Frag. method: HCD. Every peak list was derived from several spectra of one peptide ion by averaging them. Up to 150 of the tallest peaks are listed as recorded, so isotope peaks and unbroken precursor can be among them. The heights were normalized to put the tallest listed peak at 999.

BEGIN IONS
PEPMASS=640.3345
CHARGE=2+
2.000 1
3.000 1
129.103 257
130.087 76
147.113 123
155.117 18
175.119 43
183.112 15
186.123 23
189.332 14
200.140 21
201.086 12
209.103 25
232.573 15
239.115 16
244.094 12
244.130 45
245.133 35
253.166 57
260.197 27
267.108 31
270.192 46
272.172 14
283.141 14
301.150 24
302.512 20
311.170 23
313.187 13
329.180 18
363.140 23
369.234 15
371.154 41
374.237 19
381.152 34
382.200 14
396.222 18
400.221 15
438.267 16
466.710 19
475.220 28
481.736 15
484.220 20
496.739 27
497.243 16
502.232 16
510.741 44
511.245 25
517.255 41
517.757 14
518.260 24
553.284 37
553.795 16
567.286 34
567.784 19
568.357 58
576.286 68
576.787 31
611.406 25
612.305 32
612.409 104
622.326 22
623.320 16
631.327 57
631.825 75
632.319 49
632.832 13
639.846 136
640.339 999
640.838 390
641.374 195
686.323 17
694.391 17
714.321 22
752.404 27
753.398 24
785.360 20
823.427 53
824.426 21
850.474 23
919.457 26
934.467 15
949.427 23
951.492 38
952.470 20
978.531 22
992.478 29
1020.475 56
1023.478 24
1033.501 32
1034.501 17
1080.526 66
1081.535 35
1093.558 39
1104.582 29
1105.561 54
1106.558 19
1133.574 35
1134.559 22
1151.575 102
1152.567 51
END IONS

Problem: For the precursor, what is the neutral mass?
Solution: (m/z − 1.00728) × 2 = 1278.654 Da.

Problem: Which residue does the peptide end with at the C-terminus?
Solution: Residue: lysine (K).

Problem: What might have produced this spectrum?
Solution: KAEQAAAEQALK + a sodium ion in place of a proton (+21.982 Da) (site open) - confident

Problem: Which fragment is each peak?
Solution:
- 147.113: y1
- 260.197: y2
- 752.404: y7
- 823.427: y8
- 951.492: y9
- 1080.526: y10
- 1151.575: y11
- 576.286: y11 2+
- 200.140: b2
- 329.180: b3
- 949.427: b9
- 475.220: b9 2+
- 1020.475: b10
- 510.741: b10 2+
- 1133.574: b11
- 567.286: b11 2+
- 129.103: y1-H2O
- 130.087: y1-NH3
- 934.467: y9-NH3
- 1134.559: y11-NH3
- 183.112: b2-NH3
- 311.170: b3-H2O
- 466.710: b9-NH3 2+
- 502.232: b10-NH3 2+
- 992.478: a10
- 1105.561: a11
- 631.327: precursor-H2O 2+
- 631.825: precursor-NH3 2+
- 640.339: precursor 2+
- 313.187: int. QAL
- 511.245: b10 2+ M+1
- 567.784: b11 2+ M+1
- 576.787: y11 2+ M+1
- 632.319: precursor-NH3 2+ M+1
- 640.838: precursor 2+ M+1
- 753.398: y7 M+1
- 824.426: y8 M+1
- 1081.535: y10 M+1
- 1106.558: a11 M+1
- 1152.567: y11 M+1

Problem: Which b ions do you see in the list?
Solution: b2, b3, b9, b10 and b11.

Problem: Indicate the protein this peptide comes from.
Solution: Ribonuclease 3 (rnc, P0A7Y0), residues 210 to 221.

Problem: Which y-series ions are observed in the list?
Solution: y1, y2, y7, y8, y9, y10 and y11.